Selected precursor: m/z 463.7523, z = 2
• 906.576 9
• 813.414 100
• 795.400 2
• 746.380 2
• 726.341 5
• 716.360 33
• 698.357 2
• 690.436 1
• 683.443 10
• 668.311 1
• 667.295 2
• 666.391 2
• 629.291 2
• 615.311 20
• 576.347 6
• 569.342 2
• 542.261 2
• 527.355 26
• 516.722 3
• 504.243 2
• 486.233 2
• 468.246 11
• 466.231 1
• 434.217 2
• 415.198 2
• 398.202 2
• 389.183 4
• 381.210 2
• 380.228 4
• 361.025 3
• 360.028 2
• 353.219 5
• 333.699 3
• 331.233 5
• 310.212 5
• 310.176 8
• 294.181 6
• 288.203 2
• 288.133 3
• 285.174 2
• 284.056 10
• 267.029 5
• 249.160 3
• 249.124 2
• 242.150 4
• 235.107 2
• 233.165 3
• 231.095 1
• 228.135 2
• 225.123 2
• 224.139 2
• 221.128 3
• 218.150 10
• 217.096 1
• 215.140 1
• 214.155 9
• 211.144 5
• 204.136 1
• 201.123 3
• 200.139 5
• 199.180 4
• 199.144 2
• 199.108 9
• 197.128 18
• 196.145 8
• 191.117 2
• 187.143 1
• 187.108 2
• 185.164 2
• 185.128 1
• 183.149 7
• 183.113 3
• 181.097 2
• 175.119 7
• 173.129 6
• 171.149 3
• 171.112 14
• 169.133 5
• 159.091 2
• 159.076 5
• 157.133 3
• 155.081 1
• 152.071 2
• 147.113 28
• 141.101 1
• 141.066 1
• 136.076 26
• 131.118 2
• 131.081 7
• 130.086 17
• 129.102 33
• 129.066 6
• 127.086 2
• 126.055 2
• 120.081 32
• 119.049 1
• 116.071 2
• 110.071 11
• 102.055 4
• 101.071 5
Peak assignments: 147.113 y1, 310.176 y2, 381.210 y3, 468.246 y4, 615.311 y5, 716.360 y6, 813.414 y7, 211.144 b2, 129.102 y1-H2O, 130.086 y1-NH3, 698.357 y6-H2O, 795.400 y7-H2O, 398.202 y7-H2O++, 294.181 b3-H2O, 183.149 a2, 131.081 int(SA-CO), 141.066 int(SA-H2O), 159.076 int(SA), 171.112 int(PT-CO), 181.097 int(PT-H2O), 199.108 int(PT), 217.096 int(FS-H2O), 221.128 int(TF-CO), 235.107 int(FS), 249.124 int(TF), 504.243 int(PTFSA), 120.081 F immonium, 136.076 Y immonium
Plausible peptides:
  IPTFSAYK | high
Elemental formula: C45H67N9O12; Error: -0.9 ppm; Matched intensity: 57%; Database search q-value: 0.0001; Precursor neutral mass: 925.490 Da

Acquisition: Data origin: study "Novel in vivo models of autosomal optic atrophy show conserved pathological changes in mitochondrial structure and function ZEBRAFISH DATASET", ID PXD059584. Organism: Danio rerio. Conditions of this sample: material: larval heads. Digest: trypsin. The peptides were measured on Q Exactive. Fragment m/z values are singly charged equivalents where a charge could be assigned, and as recorded otherwise.